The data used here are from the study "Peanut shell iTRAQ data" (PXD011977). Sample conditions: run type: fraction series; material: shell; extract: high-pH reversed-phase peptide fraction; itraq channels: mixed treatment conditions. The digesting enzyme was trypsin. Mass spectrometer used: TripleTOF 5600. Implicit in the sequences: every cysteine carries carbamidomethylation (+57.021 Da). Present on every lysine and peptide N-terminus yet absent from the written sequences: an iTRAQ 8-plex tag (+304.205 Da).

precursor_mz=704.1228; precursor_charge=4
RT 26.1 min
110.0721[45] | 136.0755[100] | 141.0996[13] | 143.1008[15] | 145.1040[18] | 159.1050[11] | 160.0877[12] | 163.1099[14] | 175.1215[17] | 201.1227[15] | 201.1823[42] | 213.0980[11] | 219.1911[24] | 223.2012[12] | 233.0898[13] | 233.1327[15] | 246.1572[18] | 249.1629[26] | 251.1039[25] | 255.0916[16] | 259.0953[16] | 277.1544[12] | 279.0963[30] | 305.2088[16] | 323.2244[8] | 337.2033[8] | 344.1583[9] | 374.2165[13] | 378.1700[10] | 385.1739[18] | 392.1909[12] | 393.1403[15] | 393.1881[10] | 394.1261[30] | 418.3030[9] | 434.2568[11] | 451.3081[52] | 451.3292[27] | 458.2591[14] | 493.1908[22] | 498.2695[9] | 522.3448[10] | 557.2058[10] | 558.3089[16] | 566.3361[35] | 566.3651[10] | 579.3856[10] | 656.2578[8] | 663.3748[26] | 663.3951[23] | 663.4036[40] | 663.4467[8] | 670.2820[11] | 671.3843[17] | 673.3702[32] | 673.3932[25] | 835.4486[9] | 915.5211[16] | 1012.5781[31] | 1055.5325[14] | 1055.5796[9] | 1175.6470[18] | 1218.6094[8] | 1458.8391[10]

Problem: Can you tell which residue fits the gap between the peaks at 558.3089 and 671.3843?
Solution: Here the gap is 113.0754, a match for leucine or isoleucine (L/I) with its residue mass of 113.0841.

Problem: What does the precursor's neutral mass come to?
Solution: Neutral mass: 2812.462 Da; formula: (m/z − 1.00728) × 4.

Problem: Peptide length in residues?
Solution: The peptide has 22 residues.

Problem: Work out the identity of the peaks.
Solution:
- y(1)+ +R, 175.12
- y(5)+, 558.31
- y(6)+ +I, 671.38
- y(10)+, 1055.53
- y(11)+ +Y, 1218.61
- b(3)+ +RPD, 673.39
- b(3)++, 337.20
- b(5)+ +LE, 915.52
- b(5)++, 458.26
- b(6)+ +P, 1012.58
- b(7)+ +Y, 1175.65
- b(9)++ +IG, 673.37
- b(10)+ +L, 1458.84
- b(6)-NH3++, 498.27
- int PATD, 385.17
- Imm-H, 110.07
- Imm-Y, 136.08

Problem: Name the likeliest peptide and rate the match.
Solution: RPDLEPYIGLHYPATDIPQASR
How sure: very high, 99%

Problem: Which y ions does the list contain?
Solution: y1, y5, y6, y10 and y11.

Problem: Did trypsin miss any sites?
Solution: Count: 0.

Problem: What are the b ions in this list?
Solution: b3, b5, b6, b7, b9 and b10.